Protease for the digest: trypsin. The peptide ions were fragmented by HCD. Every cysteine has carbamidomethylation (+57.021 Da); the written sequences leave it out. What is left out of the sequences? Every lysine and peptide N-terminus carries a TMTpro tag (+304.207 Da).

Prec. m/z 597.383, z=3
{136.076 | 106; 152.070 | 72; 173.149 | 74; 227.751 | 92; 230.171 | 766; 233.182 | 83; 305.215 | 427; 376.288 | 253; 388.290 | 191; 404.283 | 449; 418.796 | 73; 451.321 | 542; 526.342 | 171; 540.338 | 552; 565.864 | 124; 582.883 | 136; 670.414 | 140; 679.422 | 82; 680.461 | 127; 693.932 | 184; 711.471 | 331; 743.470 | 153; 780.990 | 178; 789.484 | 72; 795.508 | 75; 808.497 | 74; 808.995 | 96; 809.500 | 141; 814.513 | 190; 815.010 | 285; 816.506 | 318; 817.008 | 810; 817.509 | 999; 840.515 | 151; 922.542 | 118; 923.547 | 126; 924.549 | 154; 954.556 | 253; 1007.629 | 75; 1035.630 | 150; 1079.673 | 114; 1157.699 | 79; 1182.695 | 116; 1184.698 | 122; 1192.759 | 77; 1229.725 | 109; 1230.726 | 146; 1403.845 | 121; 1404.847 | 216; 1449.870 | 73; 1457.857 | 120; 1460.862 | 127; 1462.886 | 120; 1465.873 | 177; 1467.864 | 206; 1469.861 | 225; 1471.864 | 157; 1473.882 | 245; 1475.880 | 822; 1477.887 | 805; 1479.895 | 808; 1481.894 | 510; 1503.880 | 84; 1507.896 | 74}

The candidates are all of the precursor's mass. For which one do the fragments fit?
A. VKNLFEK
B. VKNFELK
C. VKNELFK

VKNELFK, choice C.

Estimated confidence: secure
Identified fragments:
305.215 → tag ion
376.288 → a1
404.283 → b1
418.796 → b2^2
451.321 → y1
540.338 → b4^2
670.414 → b6^2
693.932 → y6^2
711.471 → y3
789.484 → internal KNEL
840.515 → y4
954.556 → y5
1079.673 → b4
1192.759 → b5